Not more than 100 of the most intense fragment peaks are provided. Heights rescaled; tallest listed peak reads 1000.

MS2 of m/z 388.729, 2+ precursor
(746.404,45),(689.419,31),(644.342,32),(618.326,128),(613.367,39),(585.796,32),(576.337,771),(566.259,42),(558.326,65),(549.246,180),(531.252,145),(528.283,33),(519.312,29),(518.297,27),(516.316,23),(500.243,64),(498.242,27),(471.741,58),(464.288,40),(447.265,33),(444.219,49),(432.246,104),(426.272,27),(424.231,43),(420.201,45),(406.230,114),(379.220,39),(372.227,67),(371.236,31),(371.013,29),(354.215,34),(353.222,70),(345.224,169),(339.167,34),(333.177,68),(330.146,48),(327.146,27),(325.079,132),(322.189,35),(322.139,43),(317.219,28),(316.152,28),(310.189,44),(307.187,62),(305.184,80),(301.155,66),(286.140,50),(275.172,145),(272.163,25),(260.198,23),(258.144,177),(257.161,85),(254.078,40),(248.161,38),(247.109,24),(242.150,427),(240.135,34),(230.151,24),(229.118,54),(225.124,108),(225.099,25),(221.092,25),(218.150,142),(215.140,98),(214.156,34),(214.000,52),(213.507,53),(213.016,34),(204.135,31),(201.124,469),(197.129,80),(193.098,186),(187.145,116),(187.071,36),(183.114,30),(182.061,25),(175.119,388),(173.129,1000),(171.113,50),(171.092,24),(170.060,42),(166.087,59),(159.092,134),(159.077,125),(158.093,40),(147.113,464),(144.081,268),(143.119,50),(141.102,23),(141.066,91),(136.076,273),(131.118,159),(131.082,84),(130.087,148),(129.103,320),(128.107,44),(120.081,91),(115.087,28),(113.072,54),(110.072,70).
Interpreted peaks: 147.113 -> y(1) | 248.161 -> y(2) | 305.184 -> y(3) | 406.230 -> y(4) | 519.312 -> y(5) | 576.337 -> y(6) | 689.419 -> y(7) | 201.124 -> b(2) | 258.144 -> b(3) | 129.103 -> y(1)-H2O | 130.087 -> y(1)-NH3 | 558.326 -> y(6)-H2O | 183.114 -> b(2)-H2O | 240.135 -> b(3)-H2O | 353.222 -> b(4)-H2O | 173.129 -> a(2) | 230.151 -> a(3) | 272.163 -> internal GLT
Call: SLGLTGTK
P(correct): 99%
Mods: none
Molecular formula: C33H61N9O12
Cleavages seen: 7 of 7
Protein match: Xanthine dehydrogenase/oxidase (xdh, E7F022)
Protein positions: 46-53
Species: Danio rerio
Measured neutral mass: 775.443 Da

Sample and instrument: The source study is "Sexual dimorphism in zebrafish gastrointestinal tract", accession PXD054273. The biological material was derived from Danio rerio. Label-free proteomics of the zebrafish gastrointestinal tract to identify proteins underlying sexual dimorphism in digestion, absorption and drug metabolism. Proteins were cut into peptides with trypsin. Fragmentation: HCD; instrument: Q Exactive HF.